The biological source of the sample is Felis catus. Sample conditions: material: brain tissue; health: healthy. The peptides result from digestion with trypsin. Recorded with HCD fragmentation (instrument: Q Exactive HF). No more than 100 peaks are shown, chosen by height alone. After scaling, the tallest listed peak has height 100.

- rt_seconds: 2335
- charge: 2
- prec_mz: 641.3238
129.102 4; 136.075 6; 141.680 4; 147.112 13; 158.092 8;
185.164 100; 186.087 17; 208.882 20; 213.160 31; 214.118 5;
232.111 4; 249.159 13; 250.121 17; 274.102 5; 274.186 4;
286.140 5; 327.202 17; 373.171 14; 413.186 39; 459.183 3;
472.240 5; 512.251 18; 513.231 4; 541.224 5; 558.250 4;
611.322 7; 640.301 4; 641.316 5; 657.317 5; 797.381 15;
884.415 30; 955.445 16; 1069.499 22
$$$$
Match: LVNASGEVVYCK
Reliability: near certain
Modifications: none
Calculated monoisotopic mass: 1280.6435 Da
Precursor mass error: -8.1 ppm
Backbone bonds with an ion: 9 of 11
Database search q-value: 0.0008
Protein match: Catalase (CAT, A0ABI7Z787)
Residues: 272-283
Measured neutral mass: 1280.633 Da
Stretches of unproven order: L1-V2, G6-E7
Matched peaks: y1 = 147.11 | y2 = 250.12 | y3 = 413.19 | y4 = 512.25 | y5 = 611.32 | y7 = 797.38 | y8 = 884.42 | y9 = 955.45 | y10 = 1069.50 | b2 = 213.16 | b3 = 327.20 | y1-H2O = 129.10 | y2-H2O = 232.11 | a2 = 185.16 | internal NA-CO = 158.09 | internal NA = 186.09 | internal VN = 214.12 | internal SGE = 274.10 | internal GEV = 286.14 | internal SGEV = 373.17 | Imm-Y = 136.08